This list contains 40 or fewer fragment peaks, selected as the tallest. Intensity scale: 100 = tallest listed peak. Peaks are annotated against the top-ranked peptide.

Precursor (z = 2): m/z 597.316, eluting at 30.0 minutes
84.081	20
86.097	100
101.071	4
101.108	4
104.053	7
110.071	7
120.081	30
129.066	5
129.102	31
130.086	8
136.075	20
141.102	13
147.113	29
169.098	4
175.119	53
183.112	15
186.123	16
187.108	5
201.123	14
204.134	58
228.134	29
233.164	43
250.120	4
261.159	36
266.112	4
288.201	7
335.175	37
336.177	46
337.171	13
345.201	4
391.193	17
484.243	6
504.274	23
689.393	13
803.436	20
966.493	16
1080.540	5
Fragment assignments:
y1: 175.119
y4: 504.274
y5: 689.393
y5²⁺: 345.201
y7: 966.493
y8: 1080.540
b2: 228.134
b3: 391.193
b6: 803.436
b5-NH3²⁺: 337.171
L/I immonium: 86.097
Y immonium: 136.075
Leading candidate: LNYNK(+57.02)LTDR
Match probability: 90%
Chemical formula: C51H84N16O17
Cleavages seen: 7 of 8
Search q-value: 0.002
Protein match: Prolargin (PRELP, P51888)
Precursor neutral mass: 1192.617 Da
Residues the ladder does not order: T7-D8

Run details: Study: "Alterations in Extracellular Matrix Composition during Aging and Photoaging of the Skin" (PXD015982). The sample is from Homo sapiens. Conditions of this sample: material: skin, forearm (sun-exposed); extract: cellular fraction (NaCl/CHAPS). The sample was digested using trypsin. The mass spectrometer used for acquisition was LTQ Orbitrap Velos.